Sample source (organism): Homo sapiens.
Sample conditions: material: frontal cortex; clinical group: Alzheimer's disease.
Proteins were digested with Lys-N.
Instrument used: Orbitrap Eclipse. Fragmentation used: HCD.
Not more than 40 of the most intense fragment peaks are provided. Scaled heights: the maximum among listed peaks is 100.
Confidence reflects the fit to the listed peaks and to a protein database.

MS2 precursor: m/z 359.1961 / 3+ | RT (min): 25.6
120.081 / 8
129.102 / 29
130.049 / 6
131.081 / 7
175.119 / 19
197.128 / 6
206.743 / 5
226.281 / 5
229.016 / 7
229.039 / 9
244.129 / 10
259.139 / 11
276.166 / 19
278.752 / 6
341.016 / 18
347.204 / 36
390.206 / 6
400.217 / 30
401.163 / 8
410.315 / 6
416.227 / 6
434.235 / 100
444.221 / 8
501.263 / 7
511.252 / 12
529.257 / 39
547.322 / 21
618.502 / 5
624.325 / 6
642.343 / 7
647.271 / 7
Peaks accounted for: 175.119 [y1 +R]; 276.166 [y2 +T]; 347.204 [y3 +A]; 434.235 [y4 +S]; 547.322 [y5 +L]; 244.129 [b2 +KN[+0.9840]]; 400.217 [b4 +GV]; 529.257 [b5 +E]; 642.343 [b6 +L]; 259.139 [y2-NH3]; 416.227 [y4-H2O]; 511.252 [b5-H2O]; 624.325 [b6-H2O]; 501.263 [a5]; 401.163 [internal N[+0.9840]GVE]
Matches:
#1 KN[+0.9840]GVELSATR (prob. 98%)
Modified residues: deamidation on N2
Formula: C44H78N14O17
Precursor mass error: -0.4 ppm
Explained intensity: 71%
Cleavages seen: 7 of 9
Measured neutral mass: 1074.566 Da